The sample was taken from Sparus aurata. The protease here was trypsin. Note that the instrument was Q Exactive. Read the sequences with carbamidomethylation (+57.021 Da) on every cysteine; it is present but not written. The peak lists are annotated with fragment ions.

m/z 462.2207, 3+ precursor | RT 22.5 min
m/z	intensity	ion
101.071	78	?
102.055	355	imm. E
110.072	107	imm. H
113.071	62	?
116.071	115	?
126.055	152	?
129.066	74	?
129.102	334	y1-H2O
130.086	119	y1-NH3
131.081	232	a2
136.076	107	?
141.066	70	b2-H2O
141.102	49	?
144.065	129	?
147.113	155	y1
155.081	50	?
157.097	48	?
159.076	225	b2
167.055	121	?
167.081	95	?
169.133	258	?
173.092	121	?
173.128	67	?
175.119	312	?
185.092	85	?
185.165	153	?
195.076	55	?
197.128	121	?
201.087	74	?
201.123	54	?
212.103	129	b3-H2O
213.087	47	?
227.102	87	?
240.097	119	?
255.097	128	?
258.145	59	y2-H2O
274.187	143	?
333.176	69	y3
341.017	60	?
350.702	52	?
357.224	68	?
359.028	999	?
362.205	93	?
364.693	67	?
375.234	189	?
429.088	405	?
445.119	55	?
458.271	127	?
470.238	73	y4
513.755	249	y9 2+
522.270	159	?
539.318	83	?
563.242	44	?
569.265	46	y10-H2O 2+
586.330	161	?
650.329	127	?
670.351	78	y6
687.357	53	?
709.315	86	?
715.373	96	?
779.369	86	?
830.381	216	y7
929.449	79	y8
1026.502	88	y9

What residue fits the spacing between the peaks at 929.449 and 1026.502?
The distance between the peaks is 97.053, which fits the residue mass of proline (P), 97.053.

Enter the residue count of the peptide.
A total of 13 residues.

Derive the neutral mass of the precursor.
M = (m/z − 1.00728) × 3 = 1383.640 Da.

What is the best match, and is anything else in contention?
ASAEPVCSLHGEK 0.99